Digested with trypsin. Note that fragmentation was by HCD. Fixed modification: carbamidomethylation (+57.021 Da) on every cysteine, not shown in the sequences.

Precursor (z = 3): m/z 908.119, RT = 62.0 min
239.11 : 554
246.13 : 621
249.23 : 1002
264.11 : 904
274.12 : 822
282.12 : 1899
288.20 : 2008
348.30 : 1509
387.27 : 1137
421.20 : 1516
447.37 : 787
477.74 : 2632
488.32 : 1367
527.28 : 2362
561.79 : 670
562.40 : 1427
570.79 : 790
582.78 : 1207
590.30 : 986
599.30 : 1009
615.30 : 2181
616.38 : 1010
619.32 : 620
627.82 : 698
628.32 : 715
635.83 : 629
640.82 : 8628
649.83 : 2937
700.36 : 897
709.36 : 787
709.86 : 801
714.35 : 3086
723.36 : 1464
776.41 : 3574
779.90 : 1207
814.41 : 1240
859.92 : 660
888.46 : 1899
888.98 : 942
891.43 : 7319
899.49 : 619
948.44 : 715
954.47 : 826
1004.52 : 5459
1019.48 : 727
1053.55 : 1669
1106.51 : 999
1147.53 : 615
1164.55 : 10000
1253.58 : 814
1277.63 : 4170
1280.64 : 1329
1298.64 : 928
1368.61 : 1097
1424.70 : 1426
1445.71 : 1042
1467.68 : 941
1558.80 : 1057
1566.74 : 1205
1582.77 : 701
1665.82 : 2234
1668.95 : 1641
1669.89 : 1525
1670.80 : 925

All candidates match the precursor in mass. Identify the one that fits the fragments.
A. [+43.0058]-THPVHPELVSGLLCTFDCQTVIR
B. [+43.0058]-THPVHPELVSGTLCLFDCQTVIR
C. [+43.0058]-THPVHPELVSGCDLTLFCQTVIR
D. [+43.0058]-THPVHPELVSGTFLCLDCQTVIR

D
Number of matched b and y ions: 16 for A, 19 for B, 15 for C and 28 for D.

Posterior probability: 99%
Peak identities:
288.20 → y2
387.27 → y3
488.32 → y4
616.38 → y5
776.41 → y6
891.43 → y7
1004.52 → y8
1164.55 → y9
582.78 → y9++
1277.63 → y10
1424.70 → y11
1582.77 → y13
814.41 → y21+++
282.12 → b2
615.30 → b5
421.20 → b7++
954.47 → b8
477.74 → b8++
1053.55 → b9
527.28 → b9++
570.79 → b10++
599.30 → b11++
1298.64 → b12
649.83 → b12++
1445.71 → b13
723.36 → b13++
1558.80 → b14
779.90 → b14++
859.92 → b15++
1147.53 → y9-NH3
264.11 → b2-H2O
561.79 → b10-H2O++
590.30 → b11-H2O++
1280.64 → b12-H2O
640.82 → b12-H2O++
714.35 → b13-H2O++
246.13 → internal-LC-CO
274.12 → internal-LC